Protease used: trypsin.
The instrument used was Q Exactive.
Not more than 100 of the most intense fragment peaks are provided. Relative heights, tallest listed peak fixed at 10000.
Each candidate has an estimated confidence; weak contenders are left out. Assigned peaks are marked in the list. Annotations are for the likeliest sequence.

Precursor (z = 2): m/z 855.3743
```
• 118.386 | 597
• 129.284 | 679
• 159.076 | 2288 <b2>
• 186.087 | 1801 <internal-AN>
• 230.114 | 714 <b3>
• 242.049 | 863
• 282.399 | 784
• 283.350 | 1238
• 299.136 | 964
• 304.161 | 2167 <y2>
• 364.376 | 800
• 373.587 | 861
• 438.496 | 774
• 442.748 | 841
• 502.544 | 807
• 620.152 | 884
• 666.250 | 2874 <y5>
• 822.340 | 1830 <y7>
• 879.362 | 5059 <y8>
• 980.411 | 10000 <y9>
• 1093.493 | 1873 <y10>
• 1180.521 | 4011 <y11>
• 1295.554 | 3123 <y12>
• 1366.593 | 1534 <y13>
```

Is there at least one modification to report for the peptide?
Yes. Modification entry: carbamidomethylation on C14.

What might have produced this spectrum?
{"SAANADSITGGVSC[Carbamidomethyl]DER": "99%"}